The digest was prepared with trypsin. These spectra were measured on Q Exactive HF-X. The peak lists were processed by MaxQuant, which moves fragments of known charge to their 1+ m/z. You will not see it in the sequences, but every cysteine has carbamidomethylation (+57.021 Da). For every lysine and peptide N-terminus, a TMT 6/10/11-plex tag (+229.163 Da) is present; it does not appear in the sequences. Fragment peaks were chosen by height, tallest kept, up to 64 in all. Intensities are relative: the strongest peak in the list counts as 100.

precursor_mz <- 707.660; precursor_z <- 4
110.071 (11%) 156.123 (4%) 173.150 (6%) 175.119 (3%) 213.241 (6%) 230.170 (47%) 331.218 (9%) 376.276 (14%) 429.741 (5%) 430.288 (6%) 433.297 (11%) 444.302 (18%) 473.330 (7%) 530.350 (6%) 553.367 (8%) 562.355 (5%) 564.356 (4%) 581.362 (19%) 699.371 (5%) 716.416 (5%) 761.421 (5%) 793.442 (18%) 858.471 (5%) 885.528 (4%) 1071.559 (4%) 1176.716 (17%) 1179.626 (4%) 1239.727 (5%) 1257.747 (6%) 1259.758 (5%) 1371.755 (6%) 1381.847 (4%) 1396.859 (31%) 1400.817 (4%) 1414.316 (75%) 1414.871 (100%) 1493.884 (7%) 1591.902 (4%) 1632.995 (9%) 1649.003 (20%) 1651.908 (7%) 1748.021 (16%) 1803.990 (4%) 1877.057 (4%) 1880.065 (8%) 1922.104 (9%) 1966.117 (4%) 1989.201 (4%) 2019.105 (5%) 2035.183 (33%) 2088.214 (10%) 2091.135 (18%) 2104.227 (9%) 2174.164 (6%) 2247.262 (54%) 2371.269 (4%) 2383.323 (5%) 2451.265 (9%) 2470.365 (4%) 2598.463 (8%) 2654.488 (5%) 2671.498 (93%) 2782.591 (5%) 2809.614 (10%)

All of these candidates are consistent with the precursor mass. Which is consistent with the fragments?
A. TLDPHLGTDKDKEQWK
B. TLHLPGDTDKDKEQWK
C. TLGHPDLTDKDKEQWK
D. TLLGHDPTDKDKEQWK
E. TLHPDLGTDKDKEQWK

TLHPDLGTDKDKEQWK (E).

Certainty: almost certain, 99%
Explained peaks:
110.071  imm(H)
230.170  cleaved tag
331.218  b1
376.276  y1
444.302  b2
553.367  a3
562.355  y2
581.362  b3
793.442  b5
1176.716  y5
1179.626  b9
1414.316  p++
1649.003  y7
1651.908  b11
1922.104  y10
2035.183  y11
2247.262  y13